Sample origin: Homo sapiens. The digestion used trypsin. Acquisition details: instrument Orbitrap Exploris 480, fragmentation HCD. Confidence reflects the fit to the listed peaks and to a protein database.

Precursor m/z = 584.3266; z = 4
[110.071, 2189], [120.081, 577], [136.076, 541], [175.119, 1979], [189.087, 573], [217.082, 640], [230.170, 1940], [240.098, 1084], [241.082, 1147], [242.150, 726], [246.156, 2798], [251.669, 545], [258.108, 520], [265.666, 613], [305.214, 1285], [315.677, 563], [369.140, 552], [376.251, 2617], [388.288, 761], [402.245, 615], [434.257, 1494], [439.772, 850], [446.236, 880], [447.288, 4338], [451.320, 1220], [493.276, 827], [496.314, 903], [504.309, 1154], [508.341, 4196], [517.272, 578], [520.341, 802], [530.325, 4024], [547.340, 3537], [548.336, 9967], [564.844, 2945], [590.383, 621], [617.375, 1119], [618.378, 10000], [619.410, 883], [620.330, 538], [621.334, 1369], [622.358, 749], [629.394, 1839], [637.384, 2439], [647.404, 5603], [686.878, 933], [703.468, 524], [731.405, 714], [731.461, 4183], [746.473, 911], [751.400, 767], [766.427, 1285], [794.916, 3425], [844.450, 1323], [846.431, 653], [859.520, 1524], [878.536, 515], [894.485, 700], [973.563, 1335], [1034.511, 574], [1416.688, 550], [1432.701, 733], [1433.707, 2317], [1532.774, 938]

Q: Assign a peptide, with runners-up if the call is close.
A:
* [+304.2071]-AATVVSEEDHLK[+304.2071]AEAR: 99%

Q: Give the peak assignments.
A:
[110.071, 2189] immonium H, [120.081, 577] ?, [136.076, 541] ?, [175.119, 1979] y1, [189.087, 573] internal-SE-CO, [217.082, 640] internal-SE, [230.170, 1940] ?, [240.098, 1084] ?, [241.082, 1147] ?, [242.150, 726] ?, [246.156, 2798] y2, [251.669, 545] ?, [258.108, 520] ?, [265.666, 613] ?, [305.214, 1285] cleaved tag, [315.677, 563] ?, [369.140, 552] ?, [376.251, 2617] b1, [388.288, 761] ?, [402.245, 615] ?, [434.257, 1494] ?, [439.772, 850] y5++, [446.236, 880] y4, [447.288, 4338] b2, [451.320, 1220] ?, [493.276, 827] ?, [496.314, 903] y6++, [504.309, 1154] ?, [508.341, 4196] ?, [517.272, 578] ?, [520.341, 802] a3, [530.325, 4024] b3-H2O, [547.340, 3537] ?, [548.336, 9967] b3, [564.844, 2945] y7++, [590.383, 621] ?, [617.375, 1119] ?, [618.378, 10000] ?, [619.410, 883] a4, [620.330, 538] ?, [621.334, 1369] ?, [622.358, 749] y8++, [629.394, 1839] b4-H2O, [637.384, 2439] ?, [647.404, 5603] b4, [686.878, 933] y9++, [703.468, 524] ?, [731.405, 714] ?, [731.461, 4183] ?, [746.473, 911] b5, [751.400, 767] y10++, [766.427, 1285] ?, [794.916, 3425] y11++, [844.450, 1323] y12++, [846.431, 653] ?, [859.520, 1524] ?, [878.536, 515] y5, [894.485, 700] ?, [973.563, 1335] ?, [1034.511, 574] ?, [1416.688, 550] ?, [1432.701, 733] ?, [1433.707, 2317] ?, [1532.774, 938] ?
Probably co-isolated: [+304.2071]-ELALQQEEGK[+304.2071]/3 at m/z 585.00, with 451.320 y1, 508.341 y2, 547.340 b2, 618.378 b3, 637.384 y3, 731.461 b4, 766.427 y4, 859.520 b5, 894.485 y5